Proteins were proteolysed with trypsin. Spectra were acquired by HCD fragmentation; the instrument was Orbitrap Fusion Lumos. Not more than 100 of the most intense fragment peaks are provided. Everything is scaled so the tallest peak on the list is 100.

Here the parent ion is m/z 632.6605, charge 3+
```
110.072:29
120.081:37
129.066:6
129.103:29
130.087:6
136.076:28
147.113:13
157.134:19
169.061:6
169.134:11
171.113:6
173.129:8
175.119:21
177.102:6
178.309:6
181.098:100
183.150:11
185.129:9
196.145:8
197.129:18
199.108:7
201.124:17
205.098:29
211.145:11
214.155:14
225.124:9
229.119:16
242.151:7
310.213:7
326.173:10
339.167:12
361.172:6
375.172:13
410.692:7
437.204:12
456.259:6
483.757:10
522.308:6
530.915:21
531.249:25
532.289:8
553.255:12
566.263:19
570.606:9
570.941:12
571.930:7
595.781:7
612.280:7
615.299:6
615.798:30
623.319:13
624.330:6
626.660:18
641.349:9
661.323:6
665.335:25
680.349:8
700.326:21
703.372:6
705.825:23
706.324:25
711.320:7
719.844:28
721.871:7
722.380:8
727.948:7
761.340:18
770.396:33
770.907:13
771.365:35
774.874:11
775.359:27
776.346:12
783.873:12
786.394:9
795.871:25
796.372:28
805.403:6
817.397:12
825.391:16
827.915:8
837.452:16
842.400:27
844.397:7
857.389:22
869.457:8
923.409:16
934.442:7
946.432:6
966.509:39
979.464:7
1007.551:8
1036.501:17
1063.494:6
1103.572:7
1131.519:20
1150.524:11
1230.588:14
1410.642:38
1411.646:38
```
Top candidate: QLDPLVVGQEH(+57.02)YDVAR
Chance of being right: 65%
Could also be: QLDPLVVGQEHYD(+57.02)VAR [10%]
The doubt is over which residue is modified.
Labelled peaks, taking the likeliest candidate:
- 110.072: immonium H
- 136.076: immonium Y
- 175.119: y1
- 214.155: a2
- 225.124: b2-NH3
- 242.151: b2
- 310.213: PLV internal
- 326.173: LDP internal
- 339.167: b3-H2O
- 437.204: b4-NH3
- 566.263: y9^2
- 615.798: y10^2
- 623.319: y5
- 626.660: precursor-H2O^3
- 665.335: y11^2
- 721.871: y12^2
- 770.396: y13^2
- 817.397: y6
- 827.915: y14^2
- 946.432: y7
- 1131.519: y9
- 1230.588: y10